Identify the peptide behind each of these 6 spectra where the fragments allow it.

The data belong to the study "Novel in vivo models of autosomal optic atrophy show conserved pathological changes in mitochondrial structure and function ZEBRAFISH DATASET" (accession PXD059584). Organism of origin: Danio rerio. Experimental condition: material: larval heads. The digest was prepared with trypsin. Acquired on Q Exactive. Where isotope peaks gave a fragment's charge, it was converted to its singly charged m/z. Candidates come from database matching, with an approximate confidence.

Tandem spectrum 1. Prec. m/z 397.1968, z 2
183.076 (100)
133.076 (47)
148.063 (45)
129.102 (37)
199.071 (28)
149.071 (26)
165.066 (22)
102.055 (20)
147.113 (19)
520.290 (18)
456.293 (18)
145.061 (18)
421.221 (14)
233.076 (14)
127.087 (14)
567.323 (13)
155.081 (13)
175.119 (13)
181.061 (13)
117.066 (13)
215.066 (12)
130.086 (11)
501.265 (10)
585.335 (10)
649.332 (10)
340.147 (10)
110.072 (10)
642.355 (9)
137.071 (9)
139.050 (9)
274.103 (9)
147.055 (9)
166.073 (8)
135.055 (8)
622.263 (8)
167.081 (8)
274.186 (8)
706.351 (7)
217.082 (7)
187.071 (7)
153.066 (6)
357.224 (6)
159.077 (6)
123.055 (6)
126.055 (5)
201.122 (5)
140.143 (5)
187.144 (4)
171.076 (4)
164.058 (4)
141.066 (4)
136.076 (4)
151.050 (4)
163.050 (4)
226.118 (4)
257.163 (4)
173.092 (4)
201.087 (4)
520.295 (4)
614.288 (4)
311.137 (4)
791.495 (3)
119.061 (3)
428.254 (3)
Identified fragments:
mz,ion
175.12,y(1) +R
274.19,y(2) +V
421.22,y(3) +M[Oxidation]
520.29,y(4) +V
649.33,y(5) +E
706.35,y(6) +G
145.06,b(2) +SG
274.10,b(3) +E
257.16,y(2)-NH3
357.22,y(3)-CH4SO
456.29,y(4)-CH4SO
585.34,y(5)-CH4SO
642.36,y(6)-CH4SO
117.07,a(2)
102.06,Imm-E
Candidates:
  SGEVM[Oxidation]VR, 90%
Precursor error: -1.2 ppm; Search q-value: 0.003

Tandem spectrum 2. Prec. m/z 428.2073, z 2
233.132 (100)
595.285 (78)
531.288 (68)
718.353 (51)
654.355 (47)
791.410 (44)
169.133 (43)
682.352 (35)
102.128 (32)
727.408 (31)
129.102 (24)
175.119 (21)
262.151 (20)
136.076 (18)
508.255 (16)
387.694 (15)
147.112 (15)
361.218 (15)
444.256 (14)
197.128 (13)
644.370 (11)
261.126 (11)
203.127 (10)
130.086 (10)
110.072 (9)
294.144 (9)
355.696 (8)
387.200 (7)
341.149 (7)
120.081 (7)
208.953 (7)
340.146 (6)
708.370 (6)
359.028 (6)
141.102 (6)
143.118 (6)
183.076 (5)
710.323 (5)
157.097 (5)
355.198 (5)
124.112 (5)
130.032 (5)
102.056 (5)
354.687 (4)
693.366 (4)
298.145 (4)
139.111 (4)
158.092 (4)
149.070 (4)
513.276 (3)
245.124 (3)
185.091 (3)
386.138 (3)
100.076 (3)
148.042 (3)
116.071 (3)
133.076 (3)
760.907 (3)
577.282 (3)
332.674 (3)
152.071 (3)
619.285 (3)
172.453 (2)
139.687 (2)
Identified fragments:
mz,ion
175.12,y(1) +R
262.15,y(2) +S
361.22,y(3) +V
508.26,y(4) +M[Oxidation]
595.29,y(5) +S
298.15,y(5)^2
708.37,y(6) +L
354.69,y(6)^2
261.13,b(2) +M[Oxidation]L
158.09,y(1)-NH3
245.12,y(2)-NH3
444.26,y(4)-CH4SO
531.29,y(5)-CH4SO
644.37,y(6)-CH4SO
197.13,b(2)-CH4SO
233.13,a(2)
Candidates:
  M[Oxidation]LSM[Oxidation]VSR, 99%
Precursor error: +1.2 ppm; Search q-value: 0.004

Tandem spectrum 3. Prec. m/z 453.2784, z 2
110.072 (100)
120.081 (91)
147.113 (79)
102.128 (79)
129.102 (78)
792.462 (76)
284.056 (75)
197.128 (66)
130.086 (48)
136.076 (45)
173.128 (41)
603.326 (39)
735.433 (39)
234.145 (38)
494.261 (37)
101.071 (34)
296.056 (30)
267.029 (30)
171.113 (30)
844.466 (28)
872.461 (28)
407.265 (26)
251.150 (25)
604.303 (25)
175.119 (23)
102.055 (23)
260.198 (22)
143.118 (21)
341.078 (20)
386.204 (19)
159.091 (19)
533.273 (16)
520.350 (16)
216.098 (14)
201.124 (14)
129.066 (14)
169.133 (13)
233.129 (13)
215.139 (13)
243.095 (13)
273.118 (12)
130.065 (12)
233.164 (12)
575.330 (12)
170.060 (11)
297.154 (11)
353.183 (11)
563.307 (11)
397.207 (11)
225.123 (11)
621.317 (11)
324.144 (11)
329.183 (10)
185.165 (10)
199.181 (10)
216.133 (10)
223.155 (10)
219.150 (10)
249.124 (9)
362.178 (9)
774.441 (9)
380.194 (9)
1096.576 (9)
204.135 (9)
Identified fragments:
mz,ion
147.11,y(1) +K
260.20,y(2) +I
407.27,y(3) +F
520.35,y(4) +L
792.46,y(7) +GSQ
171.11,b(2) +LG
386.20,b(4) +SQ
129.10,y(1)-H2O
130.09,y(1)-NH3
143.12,a(2)
273.12,int(GSQ)
329.18,int(SQL)
101.07,Imm-Q
120.08,Imm-F
Candidates:
  LGSQLFIK, 50%
  LGSQIFIK, 50%

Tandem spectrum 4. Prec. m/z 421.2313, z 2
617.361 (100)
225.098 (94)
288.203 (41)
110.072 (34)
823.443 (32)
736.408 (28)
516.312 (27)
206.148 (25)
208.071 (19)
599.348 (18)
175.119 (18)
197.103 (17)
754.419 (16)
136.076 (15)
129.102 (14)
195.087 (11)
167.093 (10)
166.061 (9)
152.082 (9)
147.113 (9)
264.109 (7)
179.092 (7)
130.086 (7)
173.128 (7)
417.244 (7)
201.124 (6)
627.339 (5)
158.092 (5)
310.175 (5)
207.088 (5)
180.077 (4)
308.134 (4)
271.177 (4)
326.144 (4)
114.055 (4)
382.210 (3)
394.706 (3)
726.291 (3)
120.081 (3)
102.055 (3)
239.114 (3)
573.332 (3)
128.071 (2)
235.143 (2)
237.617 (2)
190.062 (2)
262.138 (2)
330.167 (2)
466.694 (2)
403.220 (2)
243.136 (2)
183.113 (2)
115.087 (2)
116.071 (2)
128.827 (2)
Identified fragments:
mz,ion
175.12,y(1) +R
288.20,y(2) +L
417.24,y(3) +E
516.31,y(4) +V
617.36,y(5) +T
754.42,y(6) +H
225.10,b(2) +SH
326.14,b(3) +T
158.09,y(1)-NH3
271.18,y(2)-NH3
599.35,y(5)-H2O
736.41,y(6)-H2O
207.09,b(2)-H2O
308.13,b(3)-H2O
197.10,a(2)
173.13,int(TV-CO)
183.11,int(TV-H2O)
201.12,int(TV)
239.11,int(HT)
243.14,int(EL)
330.17,int(TVE)
102.06,Imm-E
110.07,Imm-H
Candidates:
  SHTVELR, 99%
Precursor error: +3.2 ppm; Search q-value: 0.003

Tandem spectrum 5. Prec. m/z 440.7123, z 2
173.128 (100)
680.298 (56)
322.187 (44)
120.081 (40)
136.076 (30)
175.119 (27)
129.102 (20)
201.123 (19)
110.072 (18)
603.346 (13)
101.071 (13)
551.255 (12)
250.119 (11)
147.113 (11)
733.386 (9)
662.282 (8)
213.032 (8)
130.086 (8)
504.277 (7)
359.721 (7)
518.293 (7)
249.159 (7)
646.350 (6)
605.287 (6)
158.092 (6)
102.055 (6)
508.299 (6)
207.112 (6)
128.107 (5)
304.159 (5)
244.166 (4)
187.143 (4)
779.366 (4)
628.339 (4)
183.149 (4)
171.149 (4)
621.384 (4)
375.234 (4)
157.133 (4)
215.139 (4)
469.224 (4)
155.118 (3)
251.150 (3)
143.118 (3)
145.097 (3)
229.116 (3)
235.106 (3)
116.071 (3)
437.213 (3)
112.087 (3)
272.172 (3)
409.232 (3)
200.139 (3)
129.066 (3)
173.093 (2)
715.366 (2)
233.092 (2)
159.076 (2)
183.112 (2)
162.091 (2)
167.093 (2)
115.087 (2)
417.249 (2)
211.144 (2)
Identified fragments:
mz,ion
175.12,y(1) +R
322.19,y(2) +F
437.21,y(3) +D
551.26,y(4) +N
680.30,y(5) +E
779.37,y(6) +V
201.12,b(2) +TV
158.09,y(1)-NH3
662.28,y(5)-H2O
183.11,b(2)-H2O
173.13,a(2)
229.12,int(VE)
102.06,Imm-E
112.09,Imm-R-NH3
120.08,Imm-F
Candidates:
  TVENDFR, 99%
Precursor error: +1.6 ppm; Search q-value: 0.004

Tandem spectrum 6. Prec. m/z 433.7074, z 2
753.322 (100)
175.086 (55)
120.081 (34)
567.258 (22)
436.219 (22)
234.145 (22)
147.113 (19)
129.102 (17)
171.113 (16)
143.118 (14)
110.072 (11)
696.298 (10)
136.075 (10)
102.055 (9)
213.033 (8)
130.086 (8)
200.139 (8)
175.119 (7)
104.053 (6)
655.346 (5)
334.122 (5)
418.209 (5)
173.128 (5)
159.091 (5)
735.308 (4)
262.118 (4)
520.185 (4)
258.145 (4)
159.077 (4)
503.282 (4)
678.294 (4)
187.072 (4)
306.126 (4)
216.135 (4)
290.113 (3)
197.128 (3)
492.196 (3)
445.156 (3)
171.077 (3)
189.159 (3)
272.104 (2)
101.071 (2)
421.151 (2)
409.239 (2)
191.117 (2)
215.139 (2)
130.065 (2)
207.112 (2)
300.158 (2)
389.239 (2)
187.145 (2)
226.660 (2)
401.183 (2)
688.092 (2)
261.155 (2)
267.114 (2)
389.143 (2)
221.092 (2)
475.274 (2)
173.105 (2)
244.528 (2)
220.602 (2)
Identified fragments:
mz,ion
147.11,y(1) +K
234.15,y(2) +S
567.26,y(4) +M[Oxidation]W
696.30,y(5) +E
753.32,y(6) +G
171.11,b(2) +LG
300.16,b(3) +E
129.10,y(1)-H2O
130.09,y(1)-NH3
216.14,y(2)-H2O
678.29,y(5)-H2O
735.31,y(6)-H2O
143.12,a(2)
159.08,int(GE-CO)
187.07,int(GE)
306.13,int(M[Oxidation]W-CO)
334.12,int(M[Oxidation]W)
421.15,int(M[Oxidation]WS)
520.19,int(GEM[Oxidation]W)
102.06,Imm-E
104.05,Imm-M
159.09,Imm-W
Candidates:
  LGEM[Oxidation]WSK, 65%
  LGEMW[Oxidation]SK, 35%